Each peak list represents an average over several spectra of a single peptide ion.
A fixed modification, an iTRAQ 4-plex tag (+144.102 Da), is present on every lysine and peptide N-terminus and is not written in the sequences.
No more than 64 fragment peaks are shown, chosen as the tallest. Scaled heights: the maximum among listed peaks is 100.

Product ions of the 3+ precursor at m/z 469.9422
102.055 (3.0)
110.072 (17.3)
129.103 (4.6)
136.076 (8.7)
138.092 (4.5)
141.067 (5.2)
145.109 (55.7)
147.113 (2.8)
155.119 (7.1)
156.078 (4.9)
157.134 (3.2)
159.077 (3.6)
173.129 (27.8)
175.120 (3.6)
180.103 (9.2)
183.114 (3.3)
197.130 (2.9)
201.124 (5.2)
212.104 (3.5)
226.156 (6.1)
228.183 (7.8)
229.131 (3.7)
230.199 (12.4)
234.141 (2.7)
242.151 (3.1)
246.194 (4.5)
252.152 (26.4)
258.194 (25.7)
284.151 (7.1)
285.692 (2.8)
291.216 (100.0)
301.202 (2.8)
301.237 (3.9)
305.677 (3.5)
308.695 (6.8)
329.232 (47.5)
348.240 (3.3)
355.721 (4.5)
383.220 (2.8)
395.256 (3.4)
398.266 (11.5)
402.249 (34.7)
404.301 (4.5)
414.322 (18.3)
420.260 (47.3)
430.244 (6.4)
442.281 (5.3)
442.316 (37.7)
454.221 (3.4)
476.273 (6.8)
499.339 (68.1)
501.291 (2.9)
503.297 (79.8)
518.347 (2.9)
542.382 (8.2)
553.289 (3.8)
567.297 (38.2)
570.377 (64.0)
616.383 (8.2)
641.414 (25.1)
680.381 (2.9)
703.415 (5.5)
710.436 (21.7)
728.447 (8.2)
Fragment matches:
mz,ion
291.216,y1
420.260,y2
567.297,y3
284.151,y3^2
680.381,y4
258.194,b1
329.232,b2
442.316,b3
499.339,b4
570.377,b5
641.414,b6
728.447,b7
402.249,y2-H2O
503.297,y3-CH4SO
252.152,y3-CH4SO^2
616.383,y4-CH4SO
703.415,y5-CH4SO
710.436,b7-H2O
230.199,a1
301.237,a2
414.322,a3
542.382,a5
141.067,int. AS-H2O
159.077,int. AS
173.129,int. SI-CO
183.114,int. SI-H2O
201.124,int. SI
242.151,int. AIG
102.055,imm(E)
145.109,tag ion
Best candidate: IAIGAASIM[+15.9949]EK
ID confidence: 0.99
Theoretical neutral mass: 1406.8047 Da
Species: Plasmodium falciparum

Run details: The sample originates from Plasmodium falciparum. Ion dissociation was performed by HCD.